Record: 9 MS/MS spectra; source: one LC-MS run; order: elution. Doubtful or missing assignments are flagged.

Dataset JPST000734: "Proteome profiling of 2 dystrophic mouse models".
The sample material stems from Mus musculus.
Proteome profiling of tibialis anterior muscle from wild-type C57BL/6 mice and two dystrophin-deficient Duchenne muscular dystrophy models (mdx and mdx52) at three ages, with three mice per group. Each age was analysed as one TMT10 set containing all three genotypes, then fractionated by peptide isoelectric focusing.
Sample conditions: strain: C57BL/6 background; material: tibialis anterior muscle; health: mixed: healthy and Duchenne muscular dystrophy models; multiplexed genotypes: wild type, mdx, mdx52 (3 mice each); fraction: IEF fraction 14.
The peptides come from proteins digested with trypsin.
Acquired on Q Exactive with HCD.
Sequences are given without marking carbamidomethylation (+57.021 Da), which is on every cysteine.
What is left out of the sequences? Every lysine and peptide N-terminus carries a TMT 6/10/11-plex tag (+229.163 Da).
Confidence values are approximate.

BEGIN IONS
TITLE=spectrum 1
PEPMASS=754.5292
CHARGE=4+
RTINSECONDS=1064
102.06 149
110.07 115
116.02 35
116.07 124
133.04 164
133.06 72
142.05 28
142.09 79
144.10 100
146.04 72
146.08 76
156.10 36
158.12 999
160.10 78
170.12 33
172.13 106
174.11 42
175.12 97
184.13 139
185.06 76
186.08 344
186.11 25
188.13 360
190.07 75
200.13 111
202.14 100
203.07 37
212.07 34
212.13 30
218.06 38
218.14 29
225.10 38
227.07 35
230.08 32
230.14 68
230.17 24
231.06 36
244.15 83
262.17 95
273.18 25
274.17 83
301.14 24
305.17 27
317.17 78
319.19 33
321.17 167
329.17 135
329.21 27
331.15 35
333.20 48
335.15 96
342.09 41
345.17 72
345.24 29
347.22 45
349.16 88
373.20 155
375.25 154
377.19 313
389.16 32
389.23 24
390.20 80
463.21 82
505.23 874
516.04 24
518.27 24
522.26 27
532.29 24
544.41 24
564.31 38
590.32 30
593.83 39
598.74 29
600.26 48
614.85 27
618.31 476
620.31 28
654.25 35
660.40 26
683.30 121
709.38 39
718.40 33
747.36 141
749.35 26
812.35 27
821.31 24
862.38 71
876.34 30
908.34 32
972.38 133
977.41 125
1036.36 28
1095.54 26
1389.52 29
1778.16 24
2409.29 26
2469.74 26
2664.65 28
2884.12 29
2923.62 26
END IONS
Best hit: CDLEDDCGDNSDESHCEM[Oxidation]HQCR selected as M+1 (very high, 98%)
Ion assignments: 175.12: y1; 335.15: y2; 463.21: y3; 600.26: y4; 876.34: y6; 1036.36: y7; 1389.52: y10; 390.20: b1; 505.23: b2; 618.31: b3; 747.36: b4; 862.38: b5; 977.41: b6; 683.30: y5-CH4SO; 812.35: y6-CH4SO; 972.38: y7-CH4SO; 590.32: a3; 102.06: E immonium; 110.07: H immonium; 133.04: C(cam) immonium; 230.17: tag ion

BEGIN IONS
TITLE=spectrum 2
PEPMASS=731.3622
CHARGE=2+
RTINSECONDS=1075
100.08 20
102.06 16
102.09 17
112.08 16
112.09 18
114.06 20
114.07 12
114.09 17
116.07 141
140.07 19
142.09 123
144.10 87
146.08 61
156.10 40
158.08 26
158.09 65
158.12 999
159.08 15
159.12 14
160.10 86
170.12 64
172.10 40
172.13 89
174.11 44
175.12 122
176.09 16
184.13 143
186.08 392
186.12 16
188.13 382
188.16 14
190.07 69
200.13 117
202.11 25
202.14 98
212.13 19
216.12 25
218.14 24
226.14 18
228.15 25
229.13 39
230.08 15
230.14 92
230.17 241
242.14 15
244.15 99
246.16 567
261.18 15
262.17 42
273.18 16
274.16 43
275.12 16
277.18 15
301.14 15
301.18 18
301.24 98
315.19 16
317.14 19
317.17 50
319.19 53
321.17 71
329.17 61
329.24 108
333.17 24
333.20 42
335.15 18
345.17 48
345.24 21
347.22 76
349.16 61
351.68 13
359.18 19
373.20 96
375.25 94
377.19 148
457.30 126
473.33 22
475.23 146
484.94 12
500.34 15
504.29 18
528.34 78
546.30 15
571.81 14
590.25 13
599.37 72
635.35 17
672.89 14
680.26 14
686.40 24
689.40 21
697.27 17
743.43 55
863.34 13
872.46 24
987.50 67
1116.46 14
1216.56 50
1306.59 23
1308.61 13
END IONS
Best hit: VQAASGEN[Deamidated]GGDAR (very high, 99%)
Ion assignments: 175.12: y1; 246.16: y2; 475.23: y5; 590.25: y6; 863.34: y9; 329.24: b1; 457.30: b2; 528.34: b3; 599.37: b4; 686.40: b5; 743.43: b6; 872.46: b7; 987.50: b8; 1216.56: b11; 158.09: y1-NH3; 228.15: y2-H2O; 229.13: y2-NH3; 1116.46: y12-NH3; 301.24: a1; 500.34: a3; 230.08: int. N[Deamidated]GG; 102.06: E immonium; 112.09: R-NH3 immonium; 230.17: tag ion

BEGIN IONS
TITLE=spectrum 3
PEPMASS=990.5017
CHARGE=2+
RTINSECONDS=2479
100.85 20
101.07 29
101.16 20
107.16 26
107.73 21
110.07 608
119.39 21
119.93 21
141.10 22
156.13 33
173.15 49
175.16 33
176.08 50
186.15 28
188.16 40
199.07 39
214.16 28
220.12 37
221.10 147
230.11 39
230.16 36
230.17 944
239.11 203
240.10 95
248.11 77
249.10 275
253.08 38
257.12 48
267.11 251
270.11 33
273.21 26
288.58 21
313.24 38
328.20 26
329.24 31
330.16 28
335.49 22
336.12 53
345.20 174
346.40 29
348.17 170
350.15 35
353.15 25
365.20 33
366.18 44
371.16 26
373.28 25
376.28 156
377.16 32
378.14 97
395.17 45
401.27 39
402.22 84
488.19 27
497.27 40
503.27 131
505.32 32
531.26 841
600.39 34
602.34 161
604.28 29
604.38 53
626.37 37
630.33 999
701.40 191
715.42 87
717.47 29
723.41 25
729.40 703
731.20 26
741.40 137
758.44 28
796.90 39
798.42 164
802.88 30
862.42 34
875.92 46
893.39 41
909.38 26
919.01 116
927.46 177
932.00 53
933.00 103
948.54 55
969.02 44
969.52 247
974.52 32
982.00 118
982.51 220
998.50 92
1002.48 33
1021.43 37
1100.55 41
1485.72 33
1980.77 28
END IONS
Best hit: DGEVVS[Dehydrated]EATQQQHEVL (moderate, 80%) / DGEVVSE[Dehydrated]ATQQQHEVL (very low, 10%)
Ion assignments, taking the likeliest candidate: 497.27: y4; 345.20: b1; 402.22: b2; 531.26: b3; 630.33: b4; 729.40: b5; 798.42: b6; 927.46: b7; 998.50: b8; 503.27: a3; 602.34: a4; 701.40: a5; 199.07: int. S[Dehydrated]E; 230.11: int. TQ; 239.11: int. HE-CO; 249.10: int. HE-H2O; 257.12: int. QQ; 267.11: int. HE; 270.11: int. S[Dehydrated]EA; 348.17: int. HEV-H2O; 366.18: int. HEV; 371.16: int. S[Dehydrated]EAT; 377.16: int. QHE-H2O; 395.17: int. QHE; 101.07: Q immonium; 110.07: H immonium; 230.17: tag ion

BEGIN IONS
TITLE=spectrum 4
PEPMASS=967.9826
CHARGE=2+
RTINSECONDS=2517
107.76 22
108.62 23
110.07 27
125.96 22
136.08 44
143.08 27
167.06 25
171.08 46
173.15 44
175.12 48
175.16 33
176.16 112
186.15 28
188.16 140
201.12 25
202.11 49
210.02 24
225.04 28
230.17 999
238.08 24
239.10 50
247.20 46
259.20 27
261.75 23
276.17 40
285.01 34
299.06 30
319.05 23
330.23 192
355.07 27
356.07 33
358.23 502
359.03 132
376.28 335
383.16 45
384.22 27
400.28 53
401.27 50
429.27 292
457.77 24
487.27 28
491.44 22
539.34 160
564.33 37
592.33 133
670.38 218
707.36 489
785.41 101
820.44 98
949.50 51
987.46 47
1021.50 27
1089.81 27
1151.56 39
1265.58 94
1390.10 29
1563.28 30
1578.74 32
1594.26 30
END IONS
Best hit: QAYDLQSDN[Deamidated]MYK (very high, 99%)
Ion assignments: 376.28: y1; 539.34: y2; 670.38: y3; 785.41: y4; 987.46: y6; 358.23: b1; 429.27: b2; 592.33: b3; 707.36: b4; 820.44: b5; 1265.58: b9; 330.23: a1; 401.27: a2; 564.33: a3; 136.08: Y immonium; 230.17: tag ion

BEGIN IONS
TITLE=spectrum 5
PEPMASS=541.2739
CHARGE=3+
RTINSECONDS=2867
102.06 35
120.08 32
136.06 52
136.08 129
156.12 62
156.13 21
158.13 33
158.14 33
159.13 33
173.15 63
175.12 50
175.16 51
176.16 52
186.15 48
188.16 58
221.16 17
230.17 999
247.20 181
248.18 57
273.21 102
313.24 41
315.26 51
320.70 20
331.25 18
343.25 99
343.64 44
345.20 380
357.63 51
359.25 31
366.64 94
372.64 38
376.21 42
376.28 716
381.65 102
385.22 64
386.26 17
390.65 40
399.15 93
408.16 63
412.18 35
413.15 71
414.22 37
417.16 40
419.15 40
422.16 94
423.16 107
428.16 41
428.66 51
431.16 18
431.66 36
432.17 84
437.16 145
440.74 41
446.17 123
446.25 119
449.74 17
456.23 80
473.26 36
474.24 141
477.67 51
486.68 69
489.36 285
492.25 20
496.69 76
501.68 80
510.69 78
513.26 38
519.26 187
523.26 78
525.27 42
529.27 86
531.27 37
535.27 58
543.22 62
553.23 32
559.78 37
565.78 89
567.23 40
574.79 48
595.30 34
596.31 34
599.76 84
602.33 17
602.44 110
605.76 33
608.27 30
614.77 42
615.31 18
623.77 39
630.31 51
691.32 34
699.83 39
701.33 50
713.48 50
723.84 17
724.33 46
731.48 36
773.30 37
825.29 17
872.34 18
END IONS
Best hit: DESYEELLK, carrying a calcium ion in place of two protons (+37.947 Da) at an undetermined site (high, 90%)
Ion assignments: 376.28: y1; 489.36: y2; 602.44: y3; 731.48: y4; 449.74: y5++; 531.27: y6++; 574.79: y7++; 345.20: b1; 474.24: b2; 724.33: b4; 359.25: y1-NH3; 713.48: y4-H2O; 440.74: y5-H2O++; 565.78: y7-H2O++; 630.31: y8-H2O++; 456.23: b2-H2O; 446.25: a2; 535.27: p-H2O+++; 102.06: E immonium; 136.08: Y immonium; 230.17: tag ion

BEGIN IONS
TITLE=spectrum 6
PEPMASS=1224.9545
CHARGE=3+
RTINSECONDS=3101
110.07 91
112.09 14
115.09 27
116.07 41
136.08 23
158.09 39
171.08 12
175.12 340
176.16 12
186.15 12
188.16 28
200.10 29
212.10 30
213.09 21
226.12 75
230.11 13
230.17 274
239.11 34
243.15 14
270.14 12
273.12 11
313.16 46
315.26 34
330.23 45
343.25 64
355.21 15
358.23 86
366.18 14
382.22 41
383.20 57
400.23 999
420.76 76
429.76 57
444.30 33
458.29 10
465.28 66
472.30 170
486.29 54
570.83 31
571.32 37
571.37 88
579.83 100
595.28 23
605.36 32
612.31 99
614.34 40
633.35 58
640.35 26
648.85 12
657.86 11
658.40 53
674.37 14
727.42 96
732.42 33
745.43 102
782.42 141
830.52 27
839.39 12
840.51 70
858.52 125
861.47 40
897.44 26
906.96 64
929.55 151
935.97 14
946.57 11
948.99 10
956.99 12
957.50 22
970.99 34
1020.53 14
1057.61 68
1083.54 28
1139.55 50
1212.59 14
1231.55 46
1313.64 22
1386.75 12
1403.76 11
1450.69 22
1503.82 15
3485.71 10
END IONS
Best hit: LEVSSLAQTSSAVASSTDGSIHTESVDGIPDPQR selected as M+2 (very high, 99%)
Ion assignments: 175.12: y1; 400.23: y3; 612.31: y5; 782.42: y7; 897.44: y8; 1083.54: y10; 1212.59: y11; 1313.64: y12; 1450.69: y13; 343.25: b1; 472.30: b2; 571.37: b3; 658.40: b4; 745.43: b5; 858.52: b6; 929.55: b7; 1057.61: b8; 1403.76: b12; 158.09: y1-NH3; 382.22: y3-H2O; 383.20: y3-NH3; 595.28: y5-NH3; 727.42: b5-H2O; 840.51: b6-H2O; 315.26: a1; 444.30: a2; 830.52: a6; 200.10: int. AQ; 212.10: int. QT-H2O; 213.09: int. PD; 226.12: int. PQ; 230.11: int. QT; 239.11: int. HT; 110.07: H immonium; 112.09: R-NH3 immonium; 230.17: tag ion

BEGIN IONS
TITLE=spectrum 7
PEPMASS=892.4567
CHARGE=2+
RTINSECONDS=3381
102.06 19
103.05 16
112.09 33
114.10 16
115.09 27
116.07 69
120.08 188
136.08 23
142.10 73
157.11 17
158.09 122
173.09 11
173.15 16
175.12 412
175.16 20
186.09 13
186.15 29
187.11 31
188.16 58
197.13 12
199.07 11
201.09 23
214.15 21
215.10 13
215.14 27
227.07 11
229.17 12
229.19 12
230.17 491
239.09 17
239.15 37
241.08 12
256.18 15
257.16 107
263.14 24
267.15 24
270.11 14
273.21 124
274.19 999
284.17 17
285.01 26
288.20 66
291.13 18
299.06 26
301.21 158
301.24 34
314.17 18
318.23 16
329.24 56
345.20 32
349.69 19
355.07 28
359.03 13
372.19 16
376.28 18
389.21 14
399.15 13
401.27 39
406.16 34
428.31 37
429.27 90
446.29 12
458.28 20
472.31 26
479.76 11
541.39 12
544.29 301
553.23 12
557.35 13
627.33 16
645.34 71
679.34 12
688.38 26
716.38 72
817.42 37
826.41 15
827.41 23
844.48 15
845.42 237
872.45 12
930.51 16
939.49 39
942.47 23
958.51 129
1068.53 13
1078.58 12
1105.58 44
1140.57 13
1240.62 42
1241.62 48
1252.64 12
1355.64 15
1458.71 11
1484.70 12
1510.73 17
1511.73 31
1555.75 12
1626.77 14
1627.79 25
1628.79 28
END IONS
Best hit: AQDTAELFFE[Methyl]DVR (high, 90%)
Ion assignments: 175.12: y1; 274.19: y2; 389.21: y3; 679.34: y5; 826.41: y6; 939.49: y7; 1068.53: y8; 1240.62: y10; 1355.64: y11; 301.21: b1; 429.27: b2; 544.29: b3; 645.34: b4; 716.38: b5; 845.42: b6; 958.51: b7; 1105.58: b8; 1252.64: b9; 1510.73: b11; 157.11: y1-H2O; 158.09: y1-NH3; 256.18: y2-H2O; 257.16: y2-NH3; 372.19: y3-NH3; 627.33: b4-H2O; 827.41: b6-H2O; 273.21: a1; 401.27: a2; 688.38: a5; 817.42: a6; 930.51: a7; 173.09: int. TA; 187.11: int. DV-CO; 201.09: int. AE; 215.10: int. DV; 263.14: int. FE[Methyl]-CO; 291.13: int. FE[Methyl]; 314.17: int. AEL; 406.16: int. FE[Methyl]D; 553.23: int. FFE[Methyl]D; 102.06: E immonium; 112.09: R-NH3 immonium; 120.08: F immonium; 230.17: tag ion; 1241.62: y10 isotope; 1511.73: b11 isotope

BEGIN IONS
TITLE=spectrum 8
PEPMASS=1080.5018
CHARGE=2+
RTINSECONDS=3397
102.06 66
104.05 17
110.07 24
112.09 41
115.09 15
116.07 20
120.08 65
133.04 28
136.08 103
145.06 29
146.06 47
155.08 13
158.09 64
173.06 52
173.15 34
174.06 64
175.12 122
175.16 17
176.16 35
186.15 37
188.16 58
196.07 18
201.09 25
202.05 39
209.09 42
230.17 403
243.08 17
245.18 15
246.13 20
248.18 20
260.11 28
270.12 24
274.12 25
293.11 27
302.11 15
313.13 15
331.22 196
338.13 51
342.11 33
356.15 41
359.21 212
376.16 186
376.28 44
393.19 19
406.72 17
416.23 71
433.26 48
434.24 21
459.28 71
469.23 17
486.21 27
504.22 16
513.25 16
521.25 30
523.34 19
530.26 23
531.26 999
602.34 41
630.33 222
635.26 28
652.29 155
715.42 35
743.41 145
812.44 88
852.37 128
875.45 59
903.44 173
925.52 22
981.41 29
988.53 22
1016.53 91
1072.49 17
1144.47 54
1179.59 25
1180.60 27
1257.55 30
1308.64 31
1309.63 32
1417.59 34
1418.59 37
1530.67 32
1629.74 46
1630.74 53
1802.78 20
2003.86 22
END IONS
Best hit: EGDVLCIYEAEMQW[Dioxidation]R (high, 90%)
Ion assignments: 175.12: y1; 393.19: y2; 521.25: y3; 652.29: y4; 852.37: y6; 981.41: y7; 1144.47: y8; 1257.55: y9; 1417.59: y10; 1530.67: y11; 1629.74: y12; 359.21: b1; 416.23: b2; 531.26: b3; 630.33: b4; 743.41: b5; 903.44: b6; 1016.53: b7; 1179.59: b8; 1308.64: b9; 158.09: y1-NH3; 376.16: y2-NH3; 504.22: y3-NH3; 635.26: y4-NH3; 513.25: b3-H2O; 331.22: a1; 602.34: a4; 715.42: a5; 875.45: a6; 988.53: a7; 145.06: int. GD-CO; 173.06: int. GD; 201.09: int. EA; 246.13: int. LC-CO; 260.11: int. MQ; 274.12: int. LC; 293.11: int. YE; 102.06: E immonium; 104.05: M immonium; 112.09: R-NH3 immonium; 133.04: C(cam) immonium; 136.08: Y immonium; 230.17: tag ion; 1180.60: b8 isotope; 1418.59: y10 isotope; 1630.74: y12 isotope

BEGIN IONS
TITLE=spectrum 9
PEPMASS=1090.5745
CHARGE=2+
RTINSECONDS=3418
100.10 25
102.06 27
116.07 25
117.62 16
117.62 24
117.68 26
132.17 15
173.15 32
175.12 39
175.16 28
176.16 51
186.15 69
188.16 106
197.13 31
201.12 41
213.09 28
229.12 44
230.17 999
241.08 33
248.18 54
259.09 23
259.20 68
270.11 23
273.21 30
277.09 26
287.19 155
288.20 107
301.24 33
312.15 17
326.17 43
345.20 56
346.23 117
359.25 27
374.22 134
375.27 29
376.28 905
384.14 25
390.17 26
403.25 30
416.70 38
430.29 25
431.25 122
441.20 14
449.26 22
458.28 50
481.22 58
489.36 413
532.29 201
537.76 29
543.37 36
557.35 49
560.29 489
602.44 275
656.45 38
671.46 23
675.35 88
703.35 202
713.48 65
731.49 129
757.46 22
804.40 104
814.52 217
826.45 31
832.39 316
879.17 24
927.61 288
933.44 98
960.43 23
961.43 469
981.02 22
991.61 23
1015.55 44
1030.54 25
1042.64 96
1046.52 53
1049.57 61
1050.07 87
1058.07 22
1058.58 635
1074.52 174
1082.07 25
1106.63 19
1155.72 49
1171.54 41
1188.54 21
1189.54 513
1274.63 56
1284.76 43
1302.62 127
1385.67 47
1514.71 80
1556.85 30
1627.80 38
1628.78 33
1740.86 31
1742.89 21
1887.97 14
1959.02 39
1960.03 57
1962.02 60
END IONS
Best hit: GSGEE[Methyl]EEIDIM[Oxidation]ELLK (high, 90%)
Ion assignments: 376.28: y1; 489.36: y2; 602.44: y3; 731.49: y4; 991.61: y6; 1106.63: y7; 287.19: b1; 374.22: b2; 431.25: b3; 560.29: b4; 703.35: b5; 832.39: b6; 961.43: b7; 1074.52: b8; 1189.54: b9; 1302.62: b10; 359.25: y1-NH3; 713.48: y4-H2O; 814.52: y5-CH4SO; 927.61: y6-CH4SO; 1042.64: y7-CH4SO; 1155.72: y8-CH4SO; 1284.76: y9-CH4SO; 1556.85: y11-CH4SO; 1171.54: b9-H2O; 1385.67: b11-CH4SO; 1514.71: b12-CH4SO; 1627.80: b13-CH4SO; 259.20: a1; 346.23: a2; 403.25: a3; 532.29: a4; 675.35: a5; 804.40: a6; 933.44: a7; 1046.52: a8; 1274.63: a10; 1058.58: p-CH4SO++; 1082.07: p-NH3++; 201.12: int. ID-CO; 229.12: int. ID; 241.08: int. EE-H2O; 259.09: int. EE; 277.09: int. M[Oxidation]E; 390.17: int. IM[Oxidation]E; 102.06: E immonium; 230.17: tag ion